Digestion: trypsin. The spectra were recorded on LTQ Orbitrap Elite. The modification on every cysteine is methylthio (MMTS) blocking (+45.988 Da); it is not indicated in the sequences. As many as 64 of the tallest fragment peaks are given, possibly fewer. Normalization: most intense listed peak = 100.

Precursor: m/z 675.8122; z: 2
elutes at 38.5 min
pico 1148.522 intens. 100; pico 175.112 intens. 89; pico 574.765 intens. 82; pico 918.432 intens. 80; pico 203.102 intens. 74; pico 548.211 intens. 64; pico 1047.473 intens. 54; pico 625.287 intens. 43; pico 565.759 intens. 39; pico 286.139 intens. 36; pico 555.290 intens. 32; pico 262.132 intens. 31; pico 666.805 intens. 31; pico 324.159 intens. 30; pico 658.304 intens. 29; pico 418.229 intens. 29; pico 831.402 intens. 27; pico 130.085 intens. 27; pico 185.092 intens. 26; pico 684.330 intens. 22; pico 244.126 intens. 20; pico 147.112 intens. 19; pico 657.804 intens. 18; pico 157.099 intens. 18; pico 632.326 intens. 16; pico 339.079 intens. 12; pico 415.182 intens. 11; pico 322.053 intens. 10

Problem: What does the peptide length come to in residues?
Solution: Residues: 12.

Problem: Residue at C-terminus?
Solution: K (lysine).

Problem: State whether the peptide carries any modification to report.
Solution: None.

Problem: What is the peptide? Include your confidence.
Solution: TTTESFEHGVDK
Confidence: 99%
Close rivals: nothing close

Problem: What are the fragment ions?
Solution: 130.085 is y1-NH3; 147.112 is y1; 157.099 is internal-GV; 185.092 is b2-H2O; 203.102 is b2; 244.126 is y2-H2O; 286.139 is b3-H2O; 415.182 is b4-H2O; 418.229 is y4; 555.290 is y5; 565.759 is y10-H2O^2; 574.765 is y10^2; 625.287 is y11^2; 666.805 is precursor-H2O^2; 684.330 is y6; 831.402 is y7; 918.432 is y8; 1047.473 is y9; 1148.522 is y10

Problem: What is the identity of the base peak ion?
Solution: The identity of the m/z 1148.522 peak is y10: the last 10 residues (TESFEHGVDK), charge 1+.

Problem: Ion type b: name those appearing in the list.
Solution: b2.

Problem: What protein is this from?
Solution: Late embryogenesis abundant protein (HPBE_LOCUS12191, A0A3P8D4H1), residues 412 to 423.